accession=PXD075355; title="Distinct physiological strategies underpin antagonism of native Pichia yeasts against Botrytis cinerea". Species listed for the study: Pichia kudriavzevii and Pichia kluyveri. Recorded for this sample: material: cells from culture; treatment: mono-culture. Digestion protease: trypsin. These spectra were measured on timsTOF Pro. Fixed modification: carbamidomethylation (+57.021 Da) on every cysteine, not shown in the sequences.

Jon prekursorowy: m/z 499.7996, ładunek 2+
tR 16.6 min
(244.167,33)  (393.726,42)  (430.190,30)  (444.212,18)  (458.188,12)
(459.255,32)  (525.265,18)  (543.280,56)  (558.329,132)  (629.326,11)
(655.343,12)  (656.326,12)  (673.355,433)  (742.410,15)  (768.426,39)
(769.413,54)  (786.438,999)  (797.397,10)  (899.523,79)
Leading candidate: VIIDVNTPK (prob. 99%)
Theoretical neutral mass: 997.5808 Da
Error: +3.9 ppm
Matched intensity: 92%
Backbone bonds with an ion: 6 of 8
Observed mass: 997.585 Da
Order not shown by the fragments: N6-T7, P8-K9
Peaks accounted for: y2 = 244.167, y7 2+ = 393.726, y4 = 459.255, y5 = 558.329, y6-H2O = 655.343, y6-NH3 = 656.326, y6 = 673.355, y7-H2O = 768.426, y7-NH3 = 769.413, y7 = 786.438, y8 = 899.523